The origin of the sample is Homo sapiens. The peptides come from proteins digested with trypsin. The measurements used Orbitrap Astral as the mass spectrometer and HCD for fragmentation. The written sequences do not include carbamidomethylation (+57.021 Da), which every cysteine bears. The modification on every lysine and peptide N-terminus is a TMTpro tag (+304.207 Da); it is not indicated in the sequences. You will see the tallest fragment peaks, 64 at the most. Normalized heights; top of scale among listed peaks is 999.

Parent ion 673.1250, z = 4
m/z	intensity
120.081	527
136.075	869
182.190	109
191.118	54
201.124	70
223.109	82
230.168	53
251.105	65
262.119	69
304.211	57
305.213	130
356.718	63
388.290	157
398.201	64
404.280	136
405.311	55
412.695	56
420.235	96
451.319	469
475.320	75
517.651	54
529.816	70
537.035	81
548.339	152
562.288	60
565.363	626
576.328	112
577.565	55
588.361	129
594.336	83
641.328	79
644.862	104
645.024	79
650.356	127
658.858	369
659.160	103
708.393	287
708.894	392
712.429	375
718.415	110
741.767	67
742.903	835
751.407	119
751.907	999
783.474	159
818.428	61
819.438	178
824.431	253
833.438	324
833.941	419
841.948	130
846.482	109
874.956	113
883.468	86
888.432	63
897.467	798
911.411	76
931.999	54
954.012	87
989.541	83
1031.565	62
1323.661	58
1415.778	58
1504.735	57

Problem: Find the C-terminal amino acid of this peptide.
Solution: Lysine, written K.

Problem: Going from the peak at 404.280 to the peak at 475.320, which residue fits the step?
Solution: The interval measures 71.040 and matches alanine (A), residue mass 71.037.

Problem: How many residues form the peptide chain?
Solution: It has 18 residues.

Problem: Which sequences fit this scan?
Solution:
#1 VAQGIREEEVSYQLAFNK | 0.99

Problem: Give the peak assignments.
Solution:
451.319: y1 +K
565.363: y2 +N
712.429: y3 +F
356.718: y3^2
783.474: y4 +A
404.280: b1 +V
475.320: b2 +A
529.816: b7^2
594.336: b8^2 +E
658.858: b9^2 +E
1415.778: b10 +V
708.393: b10^2
751.907: b11^2 +S
833.438: b12^2 +Y
897.467: b13^2 +Q
954.012: b14^2 +L
989.541: b15^2 +A
548.339: y2-NH3
742.903: b11-H2O^2
824.431: b12-H2O^2
262.119: internal-FN
120.081: Imm-F
136.075: Imm-Y
305.213: tag ion
708.894: b10^2 isotope
833.941: b12^2 isotope

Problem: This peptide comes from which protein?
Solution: Exocyst complex component 1 (EXOC1, Q9NV70), residues 789 to 806.

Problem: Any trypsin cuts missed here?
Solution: Total missed: 1 (after R6).